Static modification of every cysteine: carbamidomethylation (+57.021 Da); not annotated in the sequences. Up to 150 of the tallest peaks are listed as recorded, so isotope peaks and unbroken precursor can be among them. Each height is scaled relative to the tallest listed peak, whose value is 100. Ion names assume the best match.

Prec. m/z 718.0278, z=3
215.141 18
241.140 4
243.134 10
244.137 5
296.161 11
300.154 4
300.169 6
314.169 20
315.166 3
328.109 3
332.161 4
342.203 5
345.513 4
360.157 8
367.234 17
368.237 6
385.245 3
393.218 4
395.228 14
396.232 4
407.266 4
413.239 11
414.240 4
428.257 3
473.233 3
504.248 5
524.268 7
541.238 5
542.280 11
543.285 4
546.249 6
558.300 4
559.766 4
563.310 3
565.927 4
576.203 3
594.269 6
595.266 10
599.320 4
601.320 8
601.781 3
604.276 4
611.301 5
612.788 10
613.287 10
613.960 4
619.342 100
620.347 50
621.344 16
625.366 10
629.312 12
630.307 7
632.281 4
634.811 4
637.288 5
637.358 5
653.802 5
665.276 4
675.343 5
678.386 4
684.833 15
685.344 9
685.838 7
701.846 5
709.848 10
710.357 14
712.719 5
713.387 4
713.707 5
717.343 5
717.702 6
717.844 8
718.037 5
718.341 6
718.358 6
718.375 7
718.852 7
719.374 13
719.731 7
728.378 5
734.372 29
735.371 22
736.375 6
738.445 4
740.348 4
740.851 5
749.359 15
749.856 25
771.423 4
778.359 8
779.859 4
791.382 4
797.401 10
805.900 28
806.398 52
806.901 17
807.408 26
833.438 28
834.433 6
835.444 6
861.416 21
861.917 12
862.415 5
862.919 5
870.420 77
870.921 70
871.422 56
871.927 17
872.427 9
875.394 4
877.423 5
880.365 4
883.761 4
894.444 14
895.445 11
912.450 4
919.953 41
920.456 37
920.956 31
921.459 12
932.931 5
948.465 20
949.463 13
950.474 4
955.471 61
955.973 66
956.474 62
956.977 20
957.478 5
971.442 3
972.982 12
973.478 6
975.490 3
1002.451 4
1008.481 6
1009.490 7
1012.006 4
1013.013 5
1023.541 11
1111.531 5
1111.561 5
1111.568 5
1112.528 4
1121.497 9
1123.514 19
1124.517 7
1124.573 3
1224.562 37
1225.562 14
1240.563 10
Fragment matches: 407.266 [y(3) +FIK] | 619.342 [y(5) +PD] | 734.372 [y(6) +D] | 833.438 [y(7) +V] | 948.465 [y(8) +D] | 1111.531 [y(9) +Y] | 1240.563 [y(10) +E] | 684.833 [y(11)^2+ +K] | 749.359 [y(12)^2+ +E] | 805.900 [y(13)^2+ +L] | 870.420 [y(14)^2+ +E] | 919.953 [y(15)^2+ +V] | 955.471 [y(16)^2+ +A] | 1012.006 [y(17)^2+ +L] | 243.134 [b(2) +EL] | 314.169 [b(3) +A] | 413.239 [b(4) +V] | 542.280 [b(5) +E] | 709.848 [b(12)^2+] | 740.348 [y(12)-H2O^2+] | 740.851 [y(12)-NH3^2+] | 861.416 [y(14)-H2O^2+] | 296.161 [b(3)-H2O] | 395.228 [b(4)-H2O] | 524.268 [b(5)-H2O] | 637.358 [b(6)-H2O] | 1023.541 [b(9)-H2O] | 215.141 [a(2)] | 385.245 [a(4)] | 300.154 [AVE internal] | 342.203 [VEL internal] | 360.157 [PDF internal] | 396.232 [b(4)-H2O isotope] | 414.240 [b(4) isotope] | 543.285 [b(5) isotope] | 620.347 [y(5) isotope] | 735.371 [y(6) isotope] | 736.375 [y(6) 2nd isotope] | 749.856 [y(12)^2+ isotope] | 806.398 [y(13)^2+ isotope] | 806.901 [y(13)^2+ 2nd isotope] | 861.917 [y(14)-H2O^2+ isotope] | 862.415 [y(14)-H2O^2+ 2nd isotope] | 862.919 [y(14)-H2O^2+ 3rd isotope] | 870.921 [y(14)^2+ isotope] | 871.422 [y(14)^2+ 2nd isotope] | 871.927 [y(14)^2+ 3rd isotope] | 920.456 [y(15)^2+ isotope] | 920.956 [y(15)^2+ 2nd isotope] | 921.459 [y(15)^2+ 3rd isotope] | 949.463 [y(8) isotope] | 950.474 [y(8) 2nd isotope] | 955.973 [y(16)^2+ isotope] | 956.474 [y(16)^2+ 2nd isotope] | 956.977 [y(16)^2+ 3rd isotope] | 1112.528 [y(9) isotope]
Plausible peptides:
#1 ELAVELEKEYDVDPDFIK: near certain, 99%
Modifications: none
Chemical formula: C98H150N20O34
Monoisotopic mass: 2151.0623 Da
Cleavages seen: 14 of 17
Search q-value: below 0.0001
Neutral mass: 2151.062 Da
Stretches of unproven order: P14-D15, F16-K18
Further peaks fit a co-eluting peptide: LVTDNSWDIAFR (2+), giving 630.307 [b(6)] | 807.408 [y(6)] | 894.444 [y(7)] | 1008.481 [y(8)] | 1123.514 [y(9)] | 1224.562 [y(10)]

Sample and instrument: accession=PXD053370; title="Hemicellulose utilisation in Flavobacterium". The sample was sourced from Flavobacterium sp. F52. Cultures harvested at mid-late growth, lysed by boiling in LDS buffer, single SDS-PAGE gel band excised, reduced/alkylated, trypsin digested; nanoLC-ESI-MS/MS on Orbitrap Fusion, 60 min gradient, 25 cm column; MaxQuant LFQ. The sample: strain: DSM2064 (UW101); material: whole cells; medium: minimal A medium with xyloglucan. The peptides come from proteins digested with trypsin. Measurements were performed with Orbitrap Fusion as the instrument.